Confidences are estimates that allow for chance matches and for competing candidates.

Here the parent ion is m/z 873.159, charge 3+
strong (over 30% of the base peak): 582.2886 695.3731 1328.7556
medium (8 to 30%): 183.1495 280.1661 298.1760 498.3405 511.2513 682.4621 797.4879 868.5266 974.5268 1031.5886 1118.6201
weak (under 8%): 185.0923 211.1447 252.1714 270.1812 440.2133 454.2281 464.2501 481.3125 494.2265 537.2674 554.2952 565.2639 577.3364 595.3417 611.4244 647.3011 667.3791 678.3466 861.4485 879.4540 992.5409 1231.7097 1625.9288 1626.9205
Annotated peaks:
ion	m/z
y4	498.3405
y5	611.4244
y6	682.4621
y7	797.4879
y8	868.5266
y9	1031.5886
y10	1118.6201
y11	1231.7097
y12	1328.7556
y15	1625.9288
b4	440.2133
b5	511.2513
b6	582.2886
b7	695.3731
b9	879.4540
b10	992.5409
y4-NH3	481.3125
b9-H2O	861.4485
b10-H2O	974.5268
a6	554.2952
a7	667.3791
IP-CO internal	183.1495
PS internal	185.0923
IP internal	211.1447
IPS-H2O internal	280.1661
IPS internal	298.1760
PVDAA internal	454.2281
PSIPSI internal	595.3417
PISYAD internal	647.3011
y15 isotope	1626.9205
Interpretation: [+57.0215]-APVDAAIPSIPSIPISYADALPILR
Match probability: 65%

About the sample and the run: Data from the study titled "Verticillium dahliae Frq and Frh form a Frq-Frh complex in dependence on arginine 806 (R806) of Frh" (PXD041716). Organism(s): Verticillium dahliae JR2. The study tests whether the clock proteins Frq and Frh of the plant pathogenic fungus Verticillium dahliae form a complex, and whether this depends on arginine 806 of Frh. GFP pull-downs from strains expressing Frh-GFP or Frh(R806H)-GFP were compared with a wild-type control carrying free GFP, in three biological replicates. The sample: strain: JR2; material: mycelium; medium: simulated xylem medium; time: 2 days; extract: GFP pull-down eluate. The enzyme used for digestion was trypsin. The instrument was Q Exactive HF. Fragment m/z values are singly charged equivalents where a charge could be assigned, and as recorded otherwise.